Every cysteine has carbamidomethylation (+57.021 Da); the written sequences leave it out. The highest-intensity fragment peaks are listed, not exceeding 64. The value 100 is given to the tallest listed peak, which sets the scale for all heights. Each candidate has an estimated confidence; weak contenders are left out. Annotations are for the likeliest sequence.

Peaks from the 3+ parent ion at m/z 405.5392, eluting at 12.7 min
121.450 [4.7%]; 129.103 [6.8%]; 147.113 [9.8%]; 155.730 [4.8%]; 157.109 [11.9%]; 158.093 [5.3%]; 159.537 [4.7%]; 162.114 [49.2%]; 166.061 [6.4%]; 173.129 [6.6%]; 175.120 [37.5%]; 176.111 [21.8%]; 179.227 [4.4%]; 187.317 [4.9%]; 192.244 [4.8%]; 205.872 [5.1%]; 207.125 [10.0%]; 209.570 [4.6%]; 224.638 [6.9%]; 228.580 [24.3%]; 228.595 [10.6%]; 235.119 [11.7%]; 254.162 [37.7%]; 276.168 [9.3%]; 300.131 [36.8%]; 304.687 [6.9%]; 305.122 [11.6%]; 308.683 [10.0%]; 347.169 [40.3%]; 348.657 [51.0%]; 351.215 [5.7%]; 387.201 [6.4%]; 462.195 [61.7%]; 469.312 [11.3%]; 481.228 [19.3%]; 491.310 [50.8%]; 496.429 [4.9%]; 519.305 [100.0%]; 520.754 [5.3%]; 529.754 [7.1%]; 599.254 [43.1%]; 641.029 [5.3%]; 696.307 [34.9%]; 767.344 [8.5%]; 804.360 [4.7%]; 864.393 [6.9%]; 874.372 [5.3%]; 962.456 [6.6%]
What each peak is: 175.120 [y1 +R], 347.169 [y3 +GD], 462.195 [y4 +D], 599.254 [y5 +H], 300.131 [y5^2+], 696.307 [y6 +P], 348.657 [y6^2+], 767.344 [y7 +A], 864.393 [y8 +P], 481.228 [y9^2+ +P], 529.754 [y10^2+ +P], 254.162 [b2 +RP], 351.215 [b3 +P], 176.111 [b3^2+], 224.638 [b4^2+ +P], 519.305 [b5 +A], 308.683 [b6^2+ +P], 520.754 [b10^2+], 157.109 [y1-H2O], 158.093 [y1-NH3], 491.310 [a5], 207.125 [int PH-CO], 235.119 [int PH]
Candidates:
1) RPPPAPHDGDR, 0.99
PTMs: none
Formula: C51H79N19O16
Theoretical neutral mass: 1213.5952 Da
Precursor error: +0.5 ppm
Bond coverage: 9 of 10
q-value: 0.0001
Protein match: Protein PRRC2A (PRRC2A, P48634)
Organism: Homo sapiens
Observed mass: 1213.596 Da

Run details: The sample was sourced from Homo sapiens. Conditions of this sample: material: stress granule immunoprecipitate; genotype: FUS wild type; treatment: anti-GFP pull-down (GFP-G3BP1); stress: sodium arsenite 0.5 mM. Enzymatic digestion was performed using trypsin. Data were collected with HCD fragmentation on Orbitrap Exploris 480.